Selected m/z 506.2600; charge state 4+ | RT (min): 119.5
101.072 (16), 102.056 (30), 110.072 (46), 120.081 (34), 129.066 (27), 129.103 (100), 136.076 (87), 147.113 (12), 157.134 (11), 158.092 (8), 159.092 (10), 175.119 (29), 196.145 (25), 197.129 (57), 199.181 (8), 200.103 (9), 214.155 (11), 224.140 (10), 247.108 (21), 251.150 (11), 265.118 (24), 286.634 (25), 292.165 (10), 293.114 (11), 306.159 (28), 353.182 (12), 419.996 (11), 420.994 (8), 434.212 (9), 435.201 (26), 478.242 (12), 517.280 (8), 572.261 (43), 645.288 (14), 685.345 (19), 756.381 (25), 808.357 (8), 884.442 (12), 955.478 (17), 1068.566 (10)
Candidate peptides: {"QIEYEYKLAQALHEMR": "99%"}
PTMs: none
Formula: C90H140N24O27S
Monoisotopic mass: 2021.0040 Da
Explained intensity: 63%
Cleavages seen: 9 of 15
Precursor neutral mass: 2021.011 Da
Residues whose order the peaks leave open: Q1-K7
Fragment annotation: 101.072 (a1), 102.056 (E immonium), 110.072 (H immonium), 136.076 (Y immonium), 158.092 (y1-17), 175.119 (y1), 200.103 (internal-AQ), 214.155 (a2), 224.140 (b2-18), 251.150 (internal-LH), 265.118 (internal-EY-28), 286.634 (y4(2+)), 292.165 (internal-YK), 293.114 (internal-EY), 306.159 (y2), 353.182 (b3-18), 434.212 (y7-17(2+)), 435.201 (y3), 478.242 (y8(2+)), 572.261 (y4), 645.288 (b5-18), 685.345 (y5), 756.381 (y6), 808.357 (b6-18), 884.442 (y7), 955.478 (y8), 1068.566 (y9)

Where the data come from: The sample material stems from Homo sapiens. Experimental condition: material: peripheral blood mononuclear cells; treatment: inflammatory stimulation; extract: nuclear proteins; method: Q Exactive LC-MS/MS. Proteolysis: trypsin. Spectra were acquired by HCD fragmentation.